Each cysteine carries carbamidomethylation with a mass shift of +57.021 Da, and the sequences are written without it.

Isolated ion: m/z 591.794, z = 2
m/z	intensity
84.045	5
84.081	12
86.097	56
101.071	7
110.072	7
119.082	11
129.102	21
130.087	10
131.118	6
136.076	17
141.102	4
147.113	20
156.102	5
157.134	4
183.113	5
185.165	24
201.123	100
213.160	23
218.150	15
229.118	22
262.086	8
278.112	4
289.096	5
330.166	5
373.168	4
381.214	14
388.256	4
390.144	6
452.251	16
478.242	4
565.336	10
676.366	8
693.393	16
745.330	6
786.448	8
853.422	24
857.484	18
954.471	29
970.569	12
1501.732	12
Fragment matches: 84.045 is Imm-Q-NH3, 84.081 is Imm-K-NH3, 86.097 is Imm-L/I, 101.071 is Imm-Q, 129.102 is y1-H2O, 130.087 is y1-NH3, 136.076 is Imm-Y, 147.113 is y1, 201.123 is a2, 218.150 is y2, 229.118 is b2, 262.086 is int TC, 289.096 is int CQ, 330.166 is b3, 381.214 is y3, 390.144 is int TCQ, 452.251 is y4, 565.336 is y5, 676.366 is y6-NH3, 693.393 is y6, 853.422 is y7, 954.471 is y8
Peptide matches:
1. DITCQIAYAK	0.99
Explained intensity: 72%
Bond coverage: 8 of 9
Organism: Nematostella vectensis
Residues the ladder does not order: D1-I2

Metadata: Species of origin: Nematostella vectensis. The protease used was trypsin. MS/MS acquired on Q Exactive. These are deconvoluted peaks, so an ion of higher charge, the precursor included, can appear at its 1+ m/z.